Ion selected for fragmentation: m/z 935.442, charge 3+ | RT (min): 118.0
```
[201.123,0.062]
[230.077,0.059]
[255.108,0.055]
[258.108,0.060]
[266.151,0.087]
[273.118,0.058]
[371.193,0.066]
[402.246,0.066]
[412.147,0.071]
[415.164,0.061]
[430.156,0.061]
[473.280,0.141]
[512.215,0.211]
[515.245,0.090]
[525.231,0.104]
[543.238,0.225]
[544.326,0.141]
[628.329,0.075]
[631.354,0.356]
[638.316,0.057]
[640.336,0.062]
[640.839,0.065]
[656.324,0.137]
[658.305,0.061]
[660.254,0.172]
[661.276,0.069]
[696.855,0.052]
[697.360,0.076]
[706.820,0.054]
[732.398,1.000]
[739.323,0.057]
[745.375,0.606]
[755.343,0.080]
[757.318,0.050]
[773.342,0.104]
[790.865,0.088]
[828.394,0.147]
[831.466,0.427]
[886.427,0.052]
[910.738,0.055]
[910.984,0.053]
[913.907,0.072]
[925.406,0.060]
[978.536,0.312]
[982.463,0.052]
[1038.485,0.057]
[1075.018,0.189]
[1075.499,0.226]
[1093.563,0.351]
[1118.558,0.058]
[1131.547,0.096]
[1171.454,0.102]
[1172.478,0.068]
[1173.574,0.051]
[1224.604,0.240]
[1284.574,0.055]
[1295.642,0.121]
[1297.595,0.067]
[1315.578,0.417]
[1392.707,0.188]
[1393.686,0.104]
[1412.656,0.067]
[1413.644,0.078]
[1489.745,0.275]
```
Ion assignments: y3 +NLR (402.25) | y4 +A (473.28) | y5 +A (544.33) | y6 +S (631.35) | y7 +T (732.40) | y8 +V (831.47) | y9 +F (978.54) | y10 +D (1093.56) | y11 +M (1224.60) | y12 +A (1295.64) | y13 +P (1392.71) | y13++ (696.86) | y14 +P (1489.75) | y14++ (745.38) | y19++ (1075.02) | y20++ +I (1131.55) | b3 +GDG (230.08) | b5 +AE (430.16) | b6 +L (543.24) | b7 +I (656.32) | b12 (1315.58) | b12++ (658.31) | b13 +P (1412.66) | b13++ (706.82) | b14++ +P (755.34) | b15++ +A (790.87) | b17++ +MD (913.91) | b5-H2O (412.15) | b6-H2O (525.23) | b7-H2O (638.32) | a6 (515.25) | a7 (628.33) | int. VT (201.12) | int. GAE (258.11) | int. PPA (266.15) | int. GAEL (371.19) | int. PAMD (415.16) | int. PPAMD (512.22) | y13++ 13C (697.36)
Ranked matches:
  GDGAELIWDKDDPPAMDFVTSAANLR: 99%
Elemental formula: C122H186N32O42S
Calculated monoisotopic mass: 2803.3123 Da
Intensity explained: 78%
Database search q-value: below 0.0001
Order taken from the database: G1-G3, A4-E5, W8-D12, N24-R26

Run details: Origin (species): Cricetulus griseus. Conditions of this sample: strain: CHO-K1 (monoclonal antibody producing); material: cells; medium: SFM-II; treatment: 37 °C (no shift). Enzyme: trypsin. Instrument: Orbitrap Eclipse; fragmentation: HCD.